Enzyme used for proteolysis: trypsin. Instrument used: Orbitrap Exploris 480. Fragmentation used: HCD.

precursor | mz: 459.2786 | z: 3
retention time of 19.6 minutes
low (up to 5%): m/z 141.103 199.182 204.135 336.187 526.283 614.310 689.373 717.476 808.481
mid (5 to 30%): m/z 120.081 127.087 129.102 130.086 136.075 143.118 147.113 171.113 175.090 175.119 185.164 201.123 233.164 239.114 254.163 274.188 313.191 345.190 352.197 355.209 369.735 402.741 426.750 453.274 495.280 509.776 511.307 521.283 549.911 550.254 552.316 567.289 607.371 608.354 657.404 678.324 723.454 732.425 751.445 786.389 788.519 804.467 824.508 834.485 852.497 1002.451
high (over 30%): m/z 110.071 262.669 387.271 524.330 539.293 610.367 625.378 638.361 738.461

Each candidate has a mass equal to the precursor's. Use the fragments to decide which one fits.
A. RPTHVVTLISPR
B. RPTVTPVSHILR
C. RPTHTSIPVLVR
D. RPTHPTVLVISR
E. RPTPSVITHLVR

The answer is E, RPTPSVITHLVR. The counts of b and y ions that match are 5 for A, 8 for B, 8 for C, 5 for D and 19 for E.

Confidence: almost certain
Ions assigned:
mz,ion
110.071,immonium H
175.119,y_1
239.114,TH internal
254.163,b_2
262.669,y_4^2
274.188,y_2
313.191,y_5^2
352.197,ITH internal
355.209,b_3
369.735,y_6^2
387.271,y_3
426.750,b_8^2
453.274,p-H2O^3
495.280,b_9^2
511.307,y_9^2
521.283,b_5-H2O
524.330,y_4
539.293,b_5
607.371,y_5-H2O
608.354,y_5-NH3
610.367,y_11^2
625.378,y_5
638.361,b_6
723.454,a_7
738.461,y_6
751.445,b_7
834.485,b_8-H2O
852.497,b_8